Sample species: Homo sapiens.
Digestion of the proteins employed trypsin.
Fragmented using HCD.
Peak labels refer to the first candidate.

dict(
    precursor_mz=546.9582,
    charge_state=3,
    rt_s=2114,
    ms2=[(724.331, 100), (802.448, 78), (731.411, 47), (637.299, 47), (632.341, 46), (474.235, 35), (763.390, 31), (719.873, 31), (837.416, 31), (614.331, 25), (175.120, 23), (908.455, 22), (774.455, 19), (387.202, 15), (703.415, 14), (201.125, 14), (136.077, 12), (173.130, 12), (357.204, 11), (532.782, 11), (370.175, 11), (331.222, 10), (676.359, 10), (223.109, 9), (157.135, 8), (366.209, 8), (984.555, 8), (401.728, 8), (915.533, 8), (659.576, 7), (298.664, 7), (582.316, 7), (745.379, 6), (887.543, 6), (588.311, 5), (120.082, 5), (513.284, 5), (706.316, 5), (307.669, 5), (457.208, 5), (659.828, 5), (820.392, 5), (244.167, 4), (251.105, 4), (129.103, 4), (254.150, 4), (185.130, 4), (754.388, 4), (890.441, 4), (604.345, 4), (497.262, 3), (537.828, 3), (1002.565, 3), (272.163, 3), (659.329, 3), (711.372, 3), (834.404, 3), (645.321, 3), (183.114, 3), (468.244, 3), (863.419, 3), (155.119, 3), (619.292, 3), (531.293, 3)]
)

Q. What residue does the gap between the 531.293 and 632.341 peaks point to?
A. That is a gap of 101.048, so it matches threonine (T) (residue mass 101.048).

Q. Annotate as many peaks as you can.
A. y6 = 724.331, b8 = 802.448, b7 = 731.411, y5 = 637.299, b6 = 632.341, y4 = 474.235, y7 = 837.416, b6-18 = 614.331, y1 = 175.120, y8 = 908.455, a8 = 774.455, y3 = 387.202, a7 = 703.415, internal LS = 201.125, immonium Y = 136.077, internal LS-28 = 173.130, b7-18^2 = 357.204, y3-17 = 370.175, internal SY-28 = 223.109, internal AI-28 = 157.135, b7^2 = 366.209, b10-18 = 984.555, b8^2 = 401.728, b9 = 915.533, a9 = 887.543, b5-18 = 513.284, y6-18 = 706.316, b6-18^2 = 307.669, y4-17 = 457.208, y7-17 = 820.392, internal SY = 251.105, internal TVA-18 = 254.150, internal AI = 185.130, y8-18 = 890.441, a6 = 604.345, b10 = 1002.565, internal TVA = 272.163, internal LS-18 = 183.114, y5-18 = 619.292, b5 = 531.293

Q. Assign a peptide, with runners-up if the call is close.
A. RLSSSTVAISYSPDR (high)